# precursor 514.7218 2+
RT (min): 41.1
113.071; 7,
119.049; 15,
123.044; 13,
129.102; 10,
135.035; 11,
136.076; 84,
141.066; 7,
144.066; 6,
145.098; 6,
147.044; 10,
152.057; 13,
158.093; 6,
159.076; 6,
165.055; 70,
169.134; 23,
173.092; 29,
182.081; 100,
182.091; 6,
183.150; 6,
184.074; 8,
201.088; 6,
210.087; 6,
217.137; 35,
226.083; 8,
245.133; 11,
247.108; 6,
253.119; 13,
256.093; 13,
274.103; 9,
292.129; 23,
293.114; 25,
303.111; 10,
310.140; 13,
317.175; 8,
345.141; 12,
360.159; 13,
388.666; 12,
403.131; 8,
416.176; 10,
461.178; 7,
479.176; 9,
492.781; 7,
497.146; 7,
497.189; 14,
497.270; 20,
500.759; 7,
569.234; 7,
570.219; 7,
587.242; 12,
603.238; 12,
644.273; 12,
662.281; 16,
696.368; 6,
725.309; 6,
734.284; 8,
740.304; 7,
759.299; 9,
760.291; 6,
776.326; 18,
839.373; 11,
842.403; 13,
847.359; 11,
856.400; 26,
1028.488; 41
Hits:
1. IMDSSQNAY, 99%
Molecular formula: C42H65N11O17S; Share of listed intensity explained: 33%; Cleavages seen: 5 of 8; From protein: DNA replication complex GINS protein PSF3 (GINS3, Q9BRX5); Residues: 149-157; Species: Homo sapiens; Measured neutral mass: 1027.429 Da; Order not fixed by the main ion series: I1-M2, S4-Q6
Fragment assignments:
136.076 → Imm-Y
182.081 → y1+
217.137 → a2+
245.133 → b2+
253.119 → y2+
360.159 → b3+
644.273 → b6-H2O+
662.281 → b6+
759.299 → b7-NH3+
776.326 → b7+
847.359 → b8+

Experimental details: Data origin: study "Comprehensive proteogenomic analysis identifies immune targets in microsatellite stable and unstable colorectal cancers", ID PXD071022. The biological source of the sample is Homo sapiens. HLA class I immunopeptidomics of primary colorectal tumours was combined with matched RNA-seq. The aim was to find tumour-associated and aberrantly expressed tumour-specific antigens, and to test whether microsatellite-stable tumours are antigen poor compared with microsatellite-unstable ones. Each tumour gave one immunoprecipitation, injected twice. Conditions of this sample: material: primary tumor tissue (rectum); clinical group: rectum adenocarcinoma; extract: HLA class I peptides (W6/32 immunoprecipitation). Digestion: none; peptides measured without protease treatment. Acquired on Orbitrap Ascend.